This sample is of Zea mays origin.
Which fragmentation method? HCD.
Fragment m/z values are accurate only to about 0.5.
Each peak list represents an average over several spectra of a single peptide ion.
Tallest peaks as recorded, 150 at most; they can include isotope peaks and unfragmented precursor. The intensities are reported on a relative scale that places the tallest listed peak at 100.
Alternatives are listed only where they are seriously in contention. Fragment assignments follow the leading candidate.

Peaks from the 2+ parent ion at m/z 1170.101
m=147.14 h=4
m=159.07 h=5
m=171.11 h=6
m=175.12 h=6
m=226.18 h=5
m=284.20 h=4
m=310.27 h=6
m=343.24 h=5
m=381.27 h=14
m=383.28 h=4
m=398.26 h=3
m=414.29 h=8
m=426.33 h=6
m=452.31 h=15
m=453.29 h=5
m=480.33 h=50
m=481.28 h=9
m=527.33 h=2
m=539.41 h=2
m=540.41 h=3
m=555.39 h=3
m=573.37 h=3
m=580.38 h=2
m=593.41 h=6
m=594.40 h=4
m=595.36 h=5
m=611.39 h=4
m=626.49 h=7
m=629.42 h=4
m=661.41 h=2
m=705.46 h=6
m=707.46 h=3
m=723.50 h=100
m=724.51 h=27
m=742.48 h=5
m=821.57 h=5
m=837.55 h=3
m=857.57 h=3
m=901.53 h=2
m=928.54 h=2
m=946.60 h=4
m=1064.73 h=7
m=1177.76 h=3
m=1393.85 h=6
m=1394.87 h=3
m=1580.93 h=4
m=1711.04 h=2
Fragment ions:
* 147.14 = y1
* 159.07 = imm W
* 171.11 = b2
* 226.18 = y2-H2O
* 343.24 = y3
* 414.29 = y4
* 611.39 = b7-H2O
* 626.49 = y6
* 629.42 = b7
* 705.46 = y7-H2O
* 723.50 = y7
* 724.51 = y7+i
* 742.48 = b8-H2O
* 928.54 = b9-H2O
* 946.60 = b9
* 1064.73 = y10
* 1177.76 = y11
* 1393.85 = y13
* 1394.87 = y13+i
* 1711.04 = y15
Putative peptide: AVVSNASMWDTLDLLPPDAVPK (90%)
Modified residues: none | Elemental formula: C105H167N25O33S | Calculated mass: 2338.1879 Da | Cleavages seen: 10 of 21